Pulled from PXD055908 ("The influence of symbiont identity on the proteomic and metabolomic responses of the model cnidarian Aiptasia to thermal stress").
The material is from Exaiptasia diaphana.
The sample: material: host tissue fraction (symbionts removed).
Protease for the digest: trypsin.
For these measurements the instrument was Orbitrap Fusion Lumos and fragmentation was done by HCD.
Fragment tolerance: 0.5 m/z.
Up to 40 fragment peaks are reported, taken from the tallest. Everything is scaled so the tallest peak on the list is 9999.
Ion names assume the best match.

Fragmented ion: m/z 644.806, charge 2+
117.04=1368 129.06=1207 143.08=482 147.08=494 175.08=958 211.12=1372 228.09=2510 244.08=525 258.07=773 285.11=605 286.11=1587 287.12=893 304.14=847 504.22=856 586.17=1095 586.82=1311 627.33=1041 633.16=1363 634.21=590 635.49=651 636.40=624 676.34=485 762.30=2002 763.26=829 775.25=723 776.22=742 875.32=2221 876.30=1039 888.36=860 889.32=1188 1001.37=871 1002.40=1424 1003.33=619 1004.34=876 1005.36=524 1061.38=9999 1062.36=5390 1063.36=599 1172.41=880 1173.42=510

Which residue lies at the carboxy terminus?
It is arginine (R).

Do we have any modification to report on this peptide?
No, nothing to report.

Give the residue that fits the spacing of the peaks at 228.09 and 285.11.
That is a gap of 57.02, so it matches glycine (G) (residue mass 57.02).

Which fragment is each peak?
y1 +R 175.08, y2 +E 304.14, y4 +AE 504.22, y5 +E 633.16, y6 +E 762.30, y7 +L 875.32, y8 +E 1004.34, y9 +G 1061.38, b2 +VQ 228.09, b3 +G 285.11, y2-H2O 286.11, y10-NH3 1172.41, y10-H2O 2+ 586.17, b2-NH3 211.12, y5 isotope 634.21, y6 isotope 763.26, y7 isotope 876.30, y8 isotope 1005.36, y9 isotope 1062.36, y10-NH3 isotope 1173.42

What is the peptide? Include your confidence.
VQGELEEAEER
Match probability: 99%
Also possible: none

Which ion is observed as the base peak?
The ion at m/z 1061.38 is y9, corresponding to the last 9 residues (GELEEAEER), charge 1+.

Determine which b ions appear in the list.
b2 and b3.

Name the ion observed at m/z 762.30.
The annotation at m/z 762.30 is y6, which stands for the last 6 residues (EEAEER), charge 1+.